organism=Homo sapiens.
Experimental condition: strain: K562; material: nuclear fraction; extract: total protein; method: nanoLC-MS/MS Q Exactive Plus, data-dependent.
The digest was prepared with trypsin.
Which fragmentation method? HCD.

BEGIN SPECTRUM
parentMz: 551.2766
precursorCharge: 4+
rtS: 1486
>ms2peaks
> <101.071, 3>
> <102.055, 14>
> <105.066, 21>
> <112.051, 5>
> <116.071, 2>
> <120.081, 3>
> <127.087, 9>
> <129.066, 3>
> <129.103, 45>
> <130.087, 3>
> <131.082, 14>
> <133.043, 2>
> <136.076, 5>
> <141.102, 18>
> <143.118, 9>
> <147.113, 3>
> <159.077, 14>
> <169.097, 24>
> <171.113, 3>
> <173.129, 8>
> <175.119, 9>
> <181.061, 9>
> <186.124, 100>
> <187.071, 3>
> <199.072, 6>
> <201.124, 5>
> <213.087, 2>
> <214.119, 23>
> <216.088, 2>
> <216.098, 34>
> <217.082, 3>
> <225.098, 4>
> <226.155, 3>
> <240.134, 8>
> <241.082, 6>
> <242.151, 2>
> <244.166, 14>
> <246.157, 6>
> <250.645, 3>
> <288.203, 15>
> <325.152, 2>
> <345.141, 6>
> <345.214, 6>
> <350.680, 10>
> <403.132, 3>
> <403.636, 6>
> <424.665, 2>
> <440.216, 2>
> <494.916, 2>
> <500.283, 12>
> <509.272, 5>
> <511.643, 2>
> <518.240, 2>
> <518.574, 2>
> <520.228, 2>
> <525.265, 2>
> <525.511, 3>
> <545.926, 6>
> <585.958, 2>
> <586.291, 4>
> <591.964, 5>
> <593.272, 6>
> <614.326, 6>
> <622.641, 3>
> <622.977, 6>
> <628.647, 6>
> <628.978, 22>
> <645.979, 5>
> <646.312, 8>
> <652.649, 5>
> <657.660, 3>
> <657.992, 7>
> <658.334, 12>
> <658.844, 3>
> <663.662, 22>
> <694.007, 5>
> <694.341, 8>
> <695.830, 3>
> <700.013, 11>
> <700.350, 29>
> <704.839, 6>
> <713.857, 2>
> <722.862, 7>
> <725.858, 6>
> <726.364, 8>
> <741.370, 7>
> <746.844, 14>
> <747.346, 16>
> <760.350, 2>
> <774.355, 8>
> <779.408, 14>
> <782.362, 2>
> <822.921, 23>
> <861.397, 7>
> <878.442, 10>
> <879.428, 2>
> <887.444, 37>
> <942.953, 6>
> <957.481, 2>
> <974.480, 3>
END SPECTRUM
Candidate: NVSQESLETKEEKPEETPK, high, 99%
PTMs: none; Molecular formula: C92H152N24O38; Calculated mass: 2201.0699 Da; Precursor mass error: +3.3 ppm; Matched intensity: 43%; From protein: Telomere-associated protein RIF1 (RIF1, Q5UIP0); Position in protein: 1871-1889; Precursor neutral mass: 2201.077 Da; Stretches of unproven order: N1-V2, S3-Q4, E8-E11, E12-K13, P14-E16
Annotated peaks: Imm-Q at 101.071; Imm-E at 102.055; y1-18 at 129.103; y1-17 at 130.087; y1 at 147.113; a2 at 186.124; b2 at 214.119; y2-18 at 226.155; y2 at 244.166; int(SQE) at 345.141; y3 at 345.214; y6^2+ at 350.680; y15^3+ at 591.964; y17^3+ at 663.662; y6 at 700.350; y12-18^2+ at 713.857; y12^2+ at 722.862; y13^2+ at 779.408; y14^2+ at 822.921; y15-18^2+ at 878.442; y15^2+ at 887.444; y16-17^2+ at 942.953; y8 at 957.481